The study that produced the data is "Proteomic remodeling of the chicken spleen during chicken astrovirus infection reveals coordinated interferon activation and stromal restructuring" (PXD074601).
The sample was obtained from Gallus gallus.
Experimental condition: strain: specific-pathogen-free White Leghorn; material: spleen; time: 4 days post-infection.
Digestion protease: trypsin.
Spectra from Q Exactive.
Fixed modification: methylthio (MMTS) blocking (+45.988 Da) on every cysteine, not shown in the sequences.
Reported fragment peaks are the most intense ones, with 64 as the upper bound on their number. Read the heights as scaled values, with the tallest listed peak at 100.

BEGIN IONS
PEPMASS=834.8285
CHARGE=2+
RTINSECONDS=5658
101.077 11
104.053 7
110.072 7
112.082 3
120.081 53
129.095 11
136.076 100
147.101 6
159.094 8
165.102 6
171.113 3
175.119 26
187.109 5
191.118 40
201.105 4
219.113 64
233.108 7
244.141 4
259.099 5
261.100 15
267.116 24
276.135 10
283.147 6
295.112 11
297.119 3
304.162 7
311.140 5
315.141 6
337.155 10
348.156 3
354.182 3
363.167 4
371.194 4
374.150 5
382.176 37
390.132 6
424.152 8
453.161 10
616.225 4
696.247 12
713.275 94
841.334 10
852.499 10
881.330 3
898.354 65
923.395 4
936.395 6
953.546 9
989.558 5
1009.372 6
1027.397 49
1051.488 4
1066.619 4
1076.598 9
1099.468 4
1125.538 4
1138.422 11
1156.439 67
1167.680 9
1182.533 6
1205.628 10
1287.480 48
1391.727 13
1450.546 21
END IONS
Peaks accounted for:
| m/z | ion |
|---|---|
| 136.076 | imm(Y) |
| 713.275 | y5 |
| 1156.439 | y9 |
| 898.354 | y7 |
| 219.113 | b2 |
| 120.081 | imm(F) |
| 1027.397 | y8 |
| 1287.480 | y10 |
| 191.118 | a2 |
| 382.176 | b3 |
| 175.119 | y1 |
| 267.116 | internal YM-CO |
| 1450.546 | y11 |
| 696.247 | y5-NH3 |
| 295.112 | internal YM |
| 1138.422 | y9-H2O |
| 841.334 | y6 |
| 453.161 | y3 |
| 424.152 | internal YME |
| 104.053 | imm(M) |
| 304.162 | y2 |
| 390.132 | internal MEE |
| 311.140 | internal FY |
| 616.225 | y4 |
| 201.105 | b2-H2O |
| 354.182 | a3 |
| 881.330 | y7-NH3 |
Best match: AFYMEEGQPYCER
Assignment confidence: 0.99
PTMs: only the fixed ones
Intensity explained: 76%
From protein: PDZ and LIM domain protein 7 (PDLIM7, Q679P3)
Residues: 337-349
Organism: Gallus gallus
Observed mass: 1667.642 Da
Residues whose order the peaks leave open: A1-F2